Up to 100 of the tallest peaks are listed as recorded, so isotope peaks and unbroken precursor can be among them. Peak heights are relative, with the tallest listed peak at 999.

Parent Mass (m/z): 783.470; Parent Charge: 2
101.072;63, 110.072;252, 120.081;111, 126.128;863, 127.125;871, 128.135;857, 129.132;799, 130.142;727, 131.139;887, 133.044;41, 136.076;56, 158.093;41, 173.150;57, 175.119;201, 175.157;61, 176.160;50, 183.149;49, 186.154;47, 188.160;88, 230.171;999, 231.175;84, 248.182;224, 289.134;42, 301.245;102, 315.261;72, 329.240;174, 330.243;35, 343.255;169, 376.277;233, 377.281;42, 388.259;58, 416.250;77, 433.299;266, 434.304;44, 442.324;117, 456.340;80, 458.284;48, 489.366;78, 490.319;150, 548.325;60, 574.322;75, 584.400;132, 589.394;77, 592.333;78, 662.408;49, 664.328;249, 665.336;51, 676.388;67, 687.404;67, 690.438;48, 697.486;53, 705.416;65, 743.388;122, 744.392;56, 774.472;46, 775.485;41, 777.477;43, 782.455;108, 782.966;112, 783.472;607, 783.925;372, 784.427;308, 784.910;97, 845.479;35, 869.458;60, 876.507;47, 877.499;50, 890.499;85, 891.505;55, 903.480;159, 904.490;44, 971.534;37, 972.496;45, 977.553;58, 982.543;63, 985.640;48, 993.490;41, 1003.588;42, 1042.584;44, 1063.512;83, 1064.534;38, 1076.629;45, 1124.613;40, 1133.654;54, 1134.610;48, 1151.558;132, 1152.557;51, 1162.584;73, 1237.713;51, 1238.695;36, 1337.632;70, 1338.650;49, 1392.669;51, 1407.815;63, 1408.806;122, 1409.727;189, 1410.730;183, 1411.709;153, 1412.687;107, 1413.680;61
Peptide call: (tmt)-VLFTSLADNK(tmt)
Match confidence: 99%
Mods: a TMT 6/10/11-plex tag on the N-terminus and a TMT 6/10/11-plex tag on K10 | Formula: C66[13C]8H122N14[15N]2O20 | Share of listed intensity explained: 55% | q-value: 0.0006
Labelled peaks: {"120.081": "imm(F)", "126.128": "reporter ion", "127.125": "reporter ion", "128.135": "reporter ion", "129.132": "reporter ion", "130.142": "reporter ion", "131.139": "reporter ion", "230.171": "intact tag", "231.175": "intact tag isotope", "301.245": "a1", "329.240": "b1", "330.243": "b1 isotope", "376.277": "y1", "377.281": "y1 isotope", "442.324": "b2", "490.319": "y2", "589.394": "b3", "676.388": "y4", "690.438": "b4", "774.472": "p-H2O 2+", "777.477": "b5", "783.472": "p 2+", "876.507": "y6", "977.553": "y7", "1076.629": "b8", "1124.613": "y8", "1237.713": "y9"}

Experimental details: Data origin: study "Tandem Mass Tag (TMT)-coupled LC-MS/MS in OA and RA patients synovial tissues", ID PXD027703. The sample was obtained from Homo sapiens. Recorded for this sample: run type: fraction series; material: synovial tissue; mixed groups: rheumatoid arthritis pools and osteoarthritis pools; extract: high pH reversed-phase peptide fraction. The protein sample was treated with trypsin for digestion. Which instrument and fragmentation? Q Exactive and HCD.